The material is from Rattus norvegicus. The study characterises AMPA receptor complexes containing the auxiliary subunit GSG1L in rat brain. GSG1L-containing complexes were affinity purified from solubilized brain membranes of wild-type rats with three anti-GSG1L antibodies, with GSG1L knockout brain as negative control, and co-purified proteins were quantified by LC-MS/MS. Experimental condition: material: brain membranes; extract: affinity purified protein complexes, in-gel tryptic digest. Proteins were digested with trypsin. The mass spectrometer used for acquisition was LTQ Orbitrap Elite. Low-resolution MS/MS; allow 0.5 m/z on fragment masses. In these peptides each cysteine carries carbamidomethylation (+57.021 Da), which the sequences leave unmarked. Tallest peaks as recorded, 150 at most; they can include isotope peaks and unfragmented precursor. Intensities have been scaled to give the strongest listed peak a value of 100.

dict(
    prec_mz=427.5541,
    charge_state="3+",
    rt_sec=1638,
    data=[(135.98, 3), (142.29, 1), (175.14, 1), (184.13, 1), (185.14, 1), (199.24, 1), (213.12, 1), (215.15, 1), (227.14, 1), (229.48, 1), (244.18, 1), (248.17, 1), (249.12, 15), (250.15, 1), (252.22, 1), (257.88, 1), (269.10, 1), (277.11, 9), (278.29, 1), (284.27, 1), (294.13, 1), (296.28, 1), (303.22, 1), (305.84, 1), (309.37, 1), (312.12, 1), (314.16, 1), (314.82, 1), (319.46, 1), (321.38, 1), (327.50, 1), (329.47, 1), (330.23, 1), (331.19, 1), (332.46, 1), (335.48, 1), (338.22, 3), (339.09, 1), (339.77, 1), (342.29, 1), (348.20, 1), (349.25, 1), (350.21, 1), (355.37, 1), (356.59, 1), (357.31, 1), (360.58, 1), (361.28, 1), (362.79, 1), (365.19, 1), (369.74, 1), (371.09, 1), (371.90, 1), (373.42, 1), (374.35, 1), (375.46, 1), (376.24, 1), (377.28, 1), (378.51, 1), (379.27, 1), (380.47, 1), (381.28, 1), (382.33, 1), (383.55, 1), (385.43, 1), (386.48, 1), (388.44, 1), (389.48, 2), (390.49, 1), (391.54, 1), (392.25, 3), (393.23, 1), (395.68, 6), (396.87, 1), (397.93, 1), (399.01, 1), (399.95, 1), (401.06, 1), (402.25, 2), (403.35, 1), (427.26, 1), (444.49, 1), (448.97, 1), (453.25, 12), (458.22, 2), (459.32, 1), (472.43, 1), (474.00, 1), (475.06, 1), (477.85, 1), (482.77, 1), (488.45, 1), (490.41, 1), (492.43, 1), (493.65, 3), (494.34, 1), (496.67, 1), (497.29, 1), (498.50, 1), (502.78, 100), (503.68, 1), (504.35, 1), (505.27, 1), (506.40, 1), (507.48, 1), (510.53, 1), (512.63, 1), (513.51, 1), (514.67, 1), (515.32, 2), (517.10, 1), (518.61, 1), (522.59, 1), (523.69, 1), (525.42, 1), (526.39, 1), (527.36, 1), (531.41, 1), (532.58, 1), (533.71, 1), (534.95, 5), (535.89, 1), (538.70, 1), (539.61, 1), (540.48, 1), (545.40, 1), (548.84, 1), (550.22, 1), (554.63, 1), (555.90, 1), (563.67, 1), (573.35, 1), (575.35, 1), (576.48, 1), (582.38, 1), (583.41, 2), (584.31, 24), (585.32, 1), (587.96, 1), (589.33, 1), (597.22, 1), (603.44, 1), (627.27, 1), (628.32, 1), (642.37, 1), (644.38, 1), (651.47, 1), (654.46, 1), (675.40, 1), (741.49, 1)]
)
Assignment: YLVTEWLNDK (strong)
Modifications: none
Chemical formula: C60H89N13O18
Backbone bonds with an ion: 2 of 9
Source protein: SET domain containing 5 (Setd5, D4A2W7)
Position in protein: 726-735
Taxon: Rattus norvegicus
Neutral mass: 1279.640 Da
Peak annotations: [(502.78, "y8²⁺"), (249.12, "a2"), (453.25, "y7²⁺ or b7²⁺"), (277.11, "b2"), (338.22, "y5²⁺"), (493.65, "y8-H2O²⁺")]